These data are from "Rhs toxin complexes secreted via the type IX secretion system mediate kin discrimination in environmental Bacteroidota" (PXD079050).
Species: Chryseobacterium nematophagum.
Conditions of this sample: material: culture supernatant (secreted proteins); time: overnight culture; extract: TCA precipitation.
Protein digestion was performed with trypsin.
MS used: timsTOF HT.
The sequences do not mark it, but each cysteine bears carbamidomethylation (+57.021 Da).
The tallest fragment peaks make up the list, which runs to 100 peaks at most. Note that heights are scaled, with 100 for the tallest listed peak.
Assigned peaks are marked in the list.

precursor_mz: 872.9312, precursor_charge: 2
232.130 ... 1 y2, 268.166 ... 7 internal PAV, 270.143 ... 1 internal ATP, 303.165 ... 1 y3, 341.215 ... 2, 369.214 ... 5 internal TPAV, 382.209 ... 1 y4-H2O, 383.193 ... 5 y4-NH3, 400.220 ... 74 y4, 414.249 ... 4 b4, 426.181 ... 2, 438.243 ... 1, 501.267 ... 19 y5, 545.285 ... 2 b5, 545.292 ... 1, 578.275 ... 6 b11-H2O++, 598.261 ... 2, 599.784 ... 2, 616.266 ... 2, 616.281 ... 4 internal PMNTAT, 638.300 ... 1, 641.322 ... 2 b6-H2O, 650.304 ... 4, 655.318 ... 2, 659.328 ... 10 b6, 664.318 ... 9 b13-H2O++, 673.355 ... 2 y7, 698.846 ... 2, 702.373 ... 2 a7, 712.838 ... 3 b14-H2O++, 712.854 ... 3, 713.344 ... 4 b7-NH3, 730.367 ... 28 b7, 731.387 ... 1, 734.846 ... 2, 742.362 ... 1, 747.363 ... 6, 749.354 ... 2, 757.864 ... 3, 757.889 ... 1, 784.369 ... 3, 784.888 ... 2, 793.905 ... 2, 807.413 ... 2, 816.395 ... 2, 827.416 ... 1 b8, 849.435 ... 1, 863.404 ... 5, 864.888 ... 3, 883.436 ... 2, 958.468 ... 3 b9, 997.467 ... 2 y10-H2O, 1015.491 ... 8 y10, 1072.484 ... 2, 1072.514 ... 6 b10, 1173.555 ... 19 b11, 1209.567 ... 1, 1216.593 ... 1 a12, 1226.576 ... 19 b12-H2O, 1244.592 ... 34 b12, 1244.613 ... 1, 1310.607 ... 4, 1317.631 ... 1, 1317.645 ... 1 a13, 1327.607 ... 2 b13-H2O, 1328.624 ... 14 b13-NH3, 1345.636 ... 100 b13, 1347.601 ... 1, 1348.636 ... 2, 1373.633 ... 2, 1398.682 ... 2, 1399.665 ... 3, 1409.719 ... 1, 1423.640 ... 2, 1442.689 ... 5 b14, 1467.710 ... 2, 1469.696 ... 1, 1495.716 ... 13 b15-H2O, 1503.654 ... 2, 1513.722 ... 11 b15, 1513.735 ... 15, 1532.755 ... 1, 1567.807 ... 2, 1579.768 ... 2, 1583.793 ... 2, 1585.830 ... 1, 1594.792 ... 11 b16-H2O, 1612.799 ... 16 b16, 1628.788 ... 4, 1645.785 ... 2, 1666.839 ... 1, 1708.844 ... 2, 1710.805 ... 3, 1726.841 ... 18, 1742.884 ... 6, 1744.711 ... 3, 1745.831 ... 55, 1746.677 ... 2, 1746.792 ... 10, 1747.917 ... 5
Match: RGTVMNAPMNTATPAVN, probability 99%
Modifications: none | Formula: C71H121N23O24S2 | Monoisotopic mass: 1743.8396 Da | Precursor mass error: +4.7 ppm | Matched intensity: 67% | Backbone bonds with an ion: 13 of 16 | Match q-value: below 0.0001 | Protein: DUF4890 domain-containing protein (D1632_04340, A0A3M7LFU1) | Residues: 135-151 | Neutral mass: 1743.848 Da